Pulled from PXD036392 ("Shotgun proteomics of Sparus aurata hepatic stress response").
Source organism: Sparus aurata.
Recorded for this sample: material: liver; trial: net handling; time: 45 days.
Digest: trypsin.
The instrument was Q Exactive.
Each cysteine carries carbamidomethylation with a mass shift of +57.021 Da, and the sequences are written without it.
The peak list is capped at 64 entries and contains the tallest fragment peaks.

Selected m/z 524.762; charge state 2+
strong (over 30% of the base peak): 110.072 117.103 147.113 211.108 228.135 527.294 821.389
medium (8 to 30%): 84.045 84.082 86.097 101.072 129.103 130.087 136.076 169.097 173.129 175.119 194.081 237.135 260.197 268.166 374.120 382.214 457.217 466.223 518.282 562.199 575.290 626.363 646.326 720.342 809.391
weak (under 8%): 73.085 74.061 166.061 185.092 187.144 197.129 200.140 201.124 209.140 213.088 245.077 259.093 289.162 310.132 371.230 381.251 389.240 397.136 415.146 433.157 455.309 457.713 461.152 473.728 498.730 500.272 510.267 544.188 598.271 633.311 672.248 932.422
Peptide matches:
1. VQTSDEEIK | confident, 99%
Modified residues: none | Formula: C43H73N11O19 | Theoretical neutral mass: 1047.5084 Da | Cleavages seen: 7 of 8 | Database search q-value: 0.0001 | Measured neutral mass: 1047.509 Da | Residues the ladder does not order: V1-Q2
Identified fragments:
ion	m/z
immonium T	74.061
immonium E-H2O	84.045
immonium K-NH3	84.082
immonium L/I	86.097
immonium Q	101.072
y1-H2O	129.103
y1-NH3	130.087
y1	147.113
a2	200.140
b2-NH3	211.108
b2	228.135
y2	260.197
y3-H2O	371.230
int(DEE)	374.120
y3	389.240
int(TSDE)	433.157
int(SDEE)	461.152
y8-H2O++	466.223
y4-H2O	500.272
y4	518.282
y5	633.311
y6	720.342
y7	821.389
y8-NH3	932.422